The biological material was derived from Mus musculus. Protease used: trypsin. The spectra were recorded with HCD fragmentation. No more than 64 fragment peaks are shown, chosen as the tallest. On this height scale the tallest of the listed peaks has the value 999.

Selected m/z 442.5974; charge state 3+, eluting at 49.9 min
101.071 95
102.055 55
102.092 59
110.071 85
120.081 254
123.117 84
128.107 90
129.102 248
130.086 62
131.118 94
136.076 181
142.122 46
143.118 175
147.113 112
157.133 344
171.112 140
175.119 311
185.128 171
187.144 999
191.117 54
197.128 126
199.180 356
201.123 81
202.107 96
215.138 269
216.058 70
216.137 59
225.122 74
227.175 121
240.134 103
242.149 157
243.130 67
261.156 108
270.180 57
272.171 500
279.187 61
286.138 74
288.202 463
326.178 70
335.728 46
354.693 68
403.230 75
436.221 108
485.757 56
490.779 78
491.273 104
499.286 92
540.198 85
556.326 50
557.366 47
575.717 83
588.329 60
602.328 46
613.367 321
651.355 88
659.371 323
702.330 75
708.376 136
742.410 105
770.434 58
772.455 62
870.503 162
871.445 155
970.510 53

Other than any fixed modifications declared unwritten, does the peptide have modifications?
No modification to report.

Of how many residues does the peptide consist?
Length: 11 residues.

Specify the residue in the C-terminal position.
Arginine, R.

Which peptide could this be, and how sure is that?
1) TIIQKEPIDLR [99%]

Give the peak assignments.
101.071: Q immonium; 102.055: E immonium; 175.119: y1; 187.144: a2; 197.128: b2-H2O; 215.138: b2; 288.202: y2; 403.230: y3; 490.779: y8-H2O++; 491.273: y8-NH3++; 499.286: y4-NH3; 556.326: y9++; 613.367: y5; 742.410: y6; 870.503: y7

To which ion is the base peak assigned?
The ion a2 gives the peak at m/z 187.144; it corresponds to the first 2 residues (TI), charge 1+, minus CO.